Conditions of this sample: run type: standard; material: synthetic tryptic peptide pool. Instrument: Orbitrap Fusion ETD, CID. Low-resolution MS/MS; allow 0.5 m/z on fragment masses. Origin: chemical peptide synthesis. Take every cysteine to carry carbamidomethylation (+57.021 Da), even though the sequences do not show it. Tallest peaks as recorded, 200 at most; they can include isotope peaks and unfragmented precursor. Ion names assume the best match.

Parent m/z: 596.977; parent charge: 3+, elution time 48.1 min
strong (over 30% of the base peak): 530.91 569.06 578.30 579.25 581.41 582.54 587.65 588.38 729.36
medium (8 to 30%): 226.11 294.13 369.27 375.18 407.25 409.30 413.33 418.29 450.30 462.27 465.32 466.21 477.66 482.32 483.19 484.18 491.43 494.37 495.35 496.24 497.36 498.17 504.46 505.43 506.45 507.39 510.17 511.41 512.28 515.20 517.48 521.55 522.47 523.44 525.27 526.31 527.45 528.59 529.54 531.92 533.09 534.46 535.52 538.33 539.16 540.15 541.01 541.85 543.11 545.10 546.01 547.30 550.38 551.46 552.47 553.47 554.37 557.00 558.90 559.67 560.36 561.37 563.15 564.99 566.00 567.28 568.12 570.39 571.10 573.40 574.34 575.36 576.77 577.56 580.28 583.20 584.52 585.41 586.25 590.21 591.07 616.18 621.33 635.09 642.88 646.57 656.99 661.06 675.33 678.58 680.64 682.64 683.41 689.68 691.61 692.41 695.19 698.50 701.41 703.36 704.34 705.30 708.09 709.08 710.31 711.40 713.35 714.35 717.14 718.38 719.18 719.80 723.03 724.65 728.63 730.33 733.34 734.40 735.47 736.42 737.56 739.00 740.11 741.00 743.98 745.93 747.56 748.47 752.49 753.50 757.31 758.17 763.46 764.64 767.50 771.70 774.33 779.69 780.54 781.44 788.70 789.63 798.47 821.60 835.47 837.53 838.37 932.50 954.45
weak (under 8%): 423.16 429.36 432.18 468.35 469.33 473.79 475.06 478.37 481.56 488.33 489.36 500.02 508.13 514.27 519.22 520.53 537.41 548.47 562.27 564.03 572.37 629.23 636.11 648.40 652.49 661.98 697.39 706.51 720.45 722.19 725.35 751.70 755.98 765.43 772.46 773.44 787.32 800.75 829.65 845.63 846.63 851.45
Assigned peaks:
530.91	y9(2+)
587.65	y10(2+)
729.36	b6
736.42	y6
835.47	y7
730.33	b6+i
616.18	b5
954.45	b8
294.13	y2
407.25	y3
621.33	y5
Possible sequences:
- DHFSELPQVDTILFK [0.99]
Molecular formula: C83H125N19O25; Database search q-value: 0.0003; Termini: one end was not made by the enzyme